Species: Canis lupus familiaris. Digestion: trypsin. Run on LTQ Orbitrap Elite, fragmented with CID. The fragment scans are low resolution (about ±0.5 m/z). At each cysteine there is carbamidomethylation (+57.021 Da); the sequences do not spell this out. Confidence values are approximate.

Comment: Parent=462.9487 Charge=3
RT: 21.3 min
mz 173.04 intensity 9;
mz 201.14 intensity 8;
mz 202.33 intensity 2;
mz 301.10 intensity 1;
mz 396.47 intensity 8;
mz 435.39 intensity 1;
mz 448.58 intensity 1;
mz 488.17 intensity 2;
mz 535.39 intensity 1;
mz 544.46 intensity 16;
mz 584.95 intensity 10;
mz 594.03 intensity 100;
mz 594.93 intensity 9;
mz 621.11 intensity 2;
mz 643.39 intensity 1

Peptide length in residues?
Residues: 13.

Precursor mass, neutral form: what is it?
Evaluating 3 × (m/z − 1.00728) gives 1385.824 Da.

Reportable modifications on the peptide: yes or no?
Modifications to report: none.

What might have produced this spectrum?
TVVIKGEVNKTAK (prob. 99%)

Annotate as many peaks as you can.
173.04 -> a2, 201.14 -> b2, 396.47 -> y11(3+), 488.17 -> y9(2+), 544.46 -> y10(2+), 594.03 -> y11(2+), 621.11 -> b12(2+)

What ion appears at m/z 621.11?
The ion observed at m/z 621.11 is b12(2+). It represents the first 12 residues (TVVIKGEVNKTA), charge 2+.

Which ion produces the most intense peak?
m/z 594.03 is assigned as y11(2+), that is, the last 11 residues (VIKGEVNKTAK), charge 2+.